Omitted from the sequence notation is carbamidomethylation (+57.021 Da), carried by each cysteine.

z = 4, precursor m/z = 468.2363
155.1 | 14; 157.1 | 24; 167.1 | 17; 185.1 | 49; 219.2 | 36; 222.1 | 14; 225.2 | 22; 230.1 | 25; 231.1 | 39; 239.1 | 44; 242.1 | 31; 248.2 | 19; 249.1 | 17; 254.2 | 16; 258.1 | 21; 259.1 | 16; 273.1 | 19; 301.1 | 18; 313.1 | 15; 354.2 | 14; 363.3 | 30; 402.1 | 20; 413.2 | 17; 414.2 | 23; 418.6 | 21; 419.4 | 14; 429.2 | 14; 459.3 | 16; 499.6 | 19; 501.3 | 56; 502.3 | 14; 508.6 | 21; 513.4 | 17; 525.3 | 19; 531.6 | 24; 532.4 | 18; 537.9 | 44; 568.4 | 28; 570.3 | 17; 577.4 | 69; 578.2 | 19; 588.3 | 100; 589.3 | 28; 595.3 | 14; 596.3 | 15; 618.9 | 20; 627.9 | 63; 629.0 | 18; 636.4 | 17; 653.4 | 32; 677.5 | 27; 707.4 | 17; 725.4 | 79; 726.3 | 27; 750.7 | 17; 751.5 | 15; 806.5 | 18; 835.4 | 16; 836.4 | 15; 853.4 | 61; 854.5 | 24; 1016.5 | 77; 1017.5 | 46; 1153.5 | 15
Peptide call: GAIQFVTHYQHSSTQR[+10.0083]
Estimated probability: 0.99
Theoretical neutral mass: 1868.9157 Da
Precursor mass error: +0.2 ppm
Explained intensity: 51%
Backbone bonds with an ion: 13 of 15
Protein's organism: Homo sapiens
Assigned peaks: [(588.3, "y5"), (725.4, "y6"), (1016.5, "y8"), (577.4, "y9++"), (627.9, "y10++"), (853.4, "y7"), (501.3, "y4"), (185.1, "y1"), (242.1, "b3"), (363.3, "y6++"), (589.3, "y5 isotope"), (568.4, "y9-H2O++"), (726.3, "y6 isotope"), (677.5, "y11++"), (157.1, "y2++"), (414.2, "y3"), (167.1, "y1-H2O"), (750.7, "y12++"), (707.4, "y6-H2O"), (570.3, "y5-H2O"), (835.4, "y7-H2O"), (1153.5, "y9"), (313.1, "y2"), (502.3, "y4 isotope")]

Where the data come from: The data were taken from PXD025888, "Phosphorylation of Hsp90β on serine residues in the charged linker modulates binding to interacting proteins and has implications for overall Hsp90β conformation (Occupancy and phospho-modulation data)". Organism of origin: Homo sapiens. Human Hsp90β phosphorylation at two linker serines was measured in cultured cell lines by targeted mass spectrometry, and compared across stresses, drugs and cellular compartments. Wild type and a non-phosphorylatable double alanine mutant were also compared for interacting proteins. MS instrument: Orbitrap Fusion. Fragment tolerance: 0.5 m/z.